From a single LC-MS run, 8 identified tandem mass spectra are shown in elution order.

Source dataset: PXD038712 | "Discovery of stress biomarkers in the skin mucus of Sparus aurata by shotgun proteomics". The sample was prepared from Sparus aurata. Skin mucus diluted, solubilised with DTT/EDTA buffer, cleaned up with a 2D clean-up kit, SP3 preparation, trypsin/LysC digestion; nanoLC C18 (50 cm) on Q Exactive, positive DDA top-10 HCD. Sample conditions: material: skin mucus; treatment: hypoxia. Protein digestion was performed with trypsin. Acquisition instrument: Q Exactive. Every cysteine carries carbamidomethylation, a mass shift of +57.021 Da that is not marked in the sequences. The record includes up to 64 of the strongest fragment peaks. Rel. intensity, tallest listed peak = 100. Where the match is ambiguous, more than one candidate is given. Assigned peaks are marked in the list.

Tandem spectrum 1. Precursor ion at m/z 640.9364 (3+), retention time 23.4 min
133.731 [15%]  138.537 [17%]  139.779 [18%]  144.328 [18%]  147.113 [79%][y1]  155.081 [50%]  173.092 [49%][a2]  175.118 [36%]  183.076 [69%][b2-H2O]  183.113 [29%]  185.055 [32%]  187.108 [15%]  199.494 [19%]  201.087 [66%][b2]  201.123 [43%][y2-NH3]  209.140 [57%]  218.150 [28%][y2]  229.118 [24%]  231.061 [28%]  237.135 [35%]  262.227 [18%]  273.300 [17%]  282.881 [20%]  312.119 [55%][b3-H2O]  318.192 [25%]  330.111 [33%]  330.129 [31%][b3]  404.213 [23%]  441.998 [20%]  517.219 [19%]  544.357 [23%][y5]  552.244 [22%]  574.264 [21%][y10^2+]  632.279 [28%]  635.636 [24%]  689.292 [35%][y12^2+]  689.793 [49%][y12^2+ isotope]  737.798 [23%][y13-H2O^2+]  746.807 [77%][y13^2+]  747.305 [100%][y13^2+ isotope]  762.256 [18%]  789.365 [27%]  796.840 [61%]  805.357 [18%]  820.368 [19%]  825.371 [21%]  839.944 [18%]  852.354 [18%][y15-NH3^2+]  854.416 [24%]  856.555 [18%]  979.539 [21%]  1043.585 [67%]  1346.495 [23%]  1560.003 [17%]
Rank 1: EAEVDDDDDEEDRVAAK
ID confidence: confident, 99%
Mods: none | Precursor mass error: +0.3 ppm

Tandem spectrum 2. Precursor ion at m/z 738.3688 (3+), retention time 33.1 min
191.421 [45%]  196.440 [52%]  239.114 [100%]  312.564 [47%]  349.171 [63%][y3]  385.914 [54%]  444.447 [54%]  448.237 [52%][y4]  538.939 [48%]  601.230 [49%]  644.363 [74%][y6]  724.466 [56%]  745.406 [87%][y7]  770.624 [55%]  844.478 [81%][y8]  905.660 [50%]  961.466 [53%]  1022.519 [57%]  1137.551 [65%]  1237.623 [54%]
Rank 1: VSGKEPEQQEDAAVTPVVSDK
ID confidence: probable, 90%
Mods: none | Precursor mass error: -0.6 ppm

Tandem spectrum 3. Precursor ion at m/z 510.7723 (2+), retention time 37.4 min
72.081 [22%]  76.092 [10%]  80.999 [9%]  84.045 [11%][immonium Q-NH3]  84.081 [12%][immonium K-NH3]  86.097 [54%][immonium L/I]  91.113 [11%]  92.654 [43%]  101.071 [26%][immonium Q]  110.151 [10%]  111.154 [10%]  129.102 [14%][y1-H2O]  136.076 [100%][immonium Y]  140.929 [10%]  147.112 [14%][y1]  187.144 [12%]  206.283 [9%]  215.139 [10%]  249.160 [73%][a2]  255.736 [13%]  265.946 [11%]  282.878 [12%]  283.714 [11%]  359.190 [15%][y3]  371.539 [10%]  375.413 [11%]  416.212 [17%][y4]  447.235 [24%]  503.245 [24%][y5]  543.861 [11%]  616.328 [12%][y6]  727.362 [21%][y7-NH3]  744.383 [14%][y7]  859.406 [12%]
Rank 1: YIQLSGPDK
ID confidence: confident, 99%
Mods: none | Precursor mass error: +1.3 ppm

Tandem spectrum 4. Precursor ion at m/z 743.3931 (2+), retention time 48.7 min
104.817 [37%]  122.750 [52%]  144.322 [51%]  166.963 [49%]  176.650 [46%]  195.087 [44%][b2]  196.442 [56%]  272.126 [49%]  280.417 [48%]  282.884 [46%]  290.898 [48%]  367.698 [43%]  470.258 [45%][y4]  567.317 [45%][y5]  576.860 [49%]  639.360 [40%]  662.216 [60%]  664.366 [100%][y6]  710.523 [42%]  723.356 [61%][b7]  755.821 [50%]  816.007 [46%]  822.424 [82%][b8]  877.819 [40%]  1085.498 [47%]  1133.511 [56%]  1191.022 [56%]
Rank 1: HGPNGFIVPPPPEK
ID confidence: probable, 90%
Mods: none | Precursor mass error: -4.0 ppm

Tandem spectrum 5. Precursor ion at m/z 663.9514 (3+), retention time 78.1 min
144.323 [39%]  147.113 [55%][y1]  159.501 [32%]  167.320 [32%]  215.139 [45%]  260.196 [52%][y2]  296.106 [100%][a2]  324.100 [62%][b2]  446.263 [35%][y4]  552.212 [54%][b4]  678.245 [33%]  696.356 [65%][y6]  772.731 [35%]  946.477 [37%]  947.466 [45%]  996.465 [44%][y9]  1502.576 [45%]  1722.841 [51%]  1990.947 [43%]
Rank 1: CYLDPDTENDASYGELK
ID confidence: probable, 90%
Mods: only the fixed ones | Precursor mass error: +0.7 ppm

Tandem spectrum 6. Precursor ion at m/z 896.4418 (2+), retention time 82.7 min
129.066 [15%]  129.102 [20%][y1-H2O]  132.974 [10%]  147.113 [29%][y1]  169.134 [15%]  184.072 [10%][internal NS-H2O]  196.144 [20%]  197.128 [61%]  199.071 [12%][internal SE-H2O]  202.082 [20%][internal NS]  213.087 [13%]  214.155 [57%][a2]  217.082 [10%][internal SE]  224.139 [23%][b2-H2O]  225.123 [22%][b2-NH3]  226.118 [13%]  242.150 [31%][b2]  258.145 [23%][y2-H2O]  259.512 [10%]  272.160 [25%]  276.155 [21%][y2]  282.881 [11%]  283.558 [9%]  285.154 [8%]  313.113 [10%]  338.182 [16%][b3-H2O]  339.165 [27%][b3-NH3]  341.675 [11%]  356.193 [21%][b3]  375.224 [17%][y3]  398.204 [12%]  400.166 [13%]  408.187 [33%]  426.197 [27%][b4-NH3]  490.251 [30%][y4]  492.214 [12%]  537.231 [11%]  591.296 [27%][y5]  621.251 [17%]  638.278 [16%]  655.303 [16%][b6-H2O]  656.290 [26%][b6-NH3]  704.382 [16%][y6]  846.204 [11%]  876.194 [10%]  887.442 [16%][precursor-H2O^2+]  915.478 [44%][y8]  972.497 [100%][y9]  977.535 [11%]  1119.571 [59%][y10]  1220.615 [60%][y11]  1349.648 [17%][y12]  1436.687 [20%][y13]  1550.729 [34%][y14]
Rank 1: QLNSETFGPNLTDVEK
ID confidence: confident, 99%
Mods: none | Precursor mass error: +0.2 ppm

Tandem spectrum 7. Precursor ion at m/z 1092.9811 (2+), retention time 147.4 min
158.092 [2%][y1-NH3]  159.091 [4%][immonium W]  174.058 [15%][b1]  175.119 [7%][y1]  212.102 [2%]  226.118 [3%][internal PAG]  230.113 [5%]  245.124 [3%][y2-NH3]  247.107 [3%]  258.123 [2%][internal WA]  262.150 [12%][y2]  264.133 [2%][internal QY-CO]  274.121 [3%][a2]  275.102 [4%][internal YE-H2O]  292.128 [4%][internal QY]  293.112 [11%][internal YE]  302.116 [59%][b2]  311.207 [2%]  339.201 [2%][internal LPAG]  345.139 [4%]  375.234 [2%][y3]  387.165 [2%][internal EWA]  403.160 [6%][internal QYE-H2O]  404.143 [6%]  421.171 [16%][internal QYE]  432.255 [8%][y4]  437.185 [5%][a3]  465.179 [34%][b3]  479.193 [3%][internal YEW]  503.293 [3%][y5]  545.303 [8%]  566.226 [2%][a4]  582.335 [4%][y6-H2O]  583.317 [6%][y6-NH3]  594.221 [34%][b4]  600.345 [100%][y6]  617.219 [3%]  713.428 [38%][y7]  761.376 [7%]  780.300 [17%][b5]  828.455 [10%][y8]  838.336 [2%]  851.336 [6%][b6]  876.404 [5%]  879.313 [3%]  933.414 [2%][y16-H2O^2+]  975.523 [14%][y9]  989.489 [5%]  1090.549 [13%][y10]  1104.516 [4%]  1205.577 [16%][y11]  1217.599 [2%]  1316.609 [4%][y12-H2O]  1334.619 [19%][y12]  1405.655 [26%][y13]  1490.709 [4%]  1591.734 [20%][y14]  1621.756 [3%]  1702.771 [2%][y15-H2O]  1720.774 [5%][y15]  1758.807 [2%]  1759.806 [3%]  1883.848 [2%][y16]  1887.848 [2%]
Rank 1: (ac)-MQYEWAEDDFDLPAGLSR
ID confidence: confident, 99%
Mods: acetylation on the N-terminus | Precursor mass error: +0.3 ppm

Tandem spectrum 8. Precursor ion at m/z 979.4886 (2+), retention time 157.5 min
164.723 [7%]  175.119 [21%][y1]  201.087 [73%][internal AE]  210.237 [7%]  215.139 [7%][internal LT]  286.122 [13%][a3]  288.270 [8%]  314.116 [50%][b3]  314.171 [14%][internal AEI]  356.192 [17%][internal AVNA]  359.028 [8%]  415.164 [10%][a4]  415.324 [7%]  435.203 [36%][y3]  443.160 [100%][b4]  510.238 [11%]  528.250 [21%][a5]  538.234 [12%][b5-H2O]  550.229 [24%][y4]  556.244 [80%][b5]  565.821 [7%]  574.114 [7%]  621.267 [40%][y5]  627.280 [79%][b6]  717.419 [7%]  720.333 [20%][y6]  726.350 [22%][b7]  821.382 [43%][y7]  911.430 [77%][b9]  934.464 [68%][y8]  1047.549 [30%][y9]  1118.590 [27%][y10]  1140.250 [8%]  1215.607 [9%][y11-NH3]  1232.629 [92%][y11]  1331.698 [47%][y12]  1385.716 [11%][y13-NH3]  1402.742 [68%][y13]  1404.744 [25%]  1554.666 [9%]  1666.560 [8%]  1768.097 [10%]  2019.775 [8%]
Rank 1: (pyro)-QMAEIAVNAILTVADMER
ID confidence: confident, 99%
Mods: cyclisation to pyroglutamate on the N-terminus | Precursor mass error: -1.1 ppm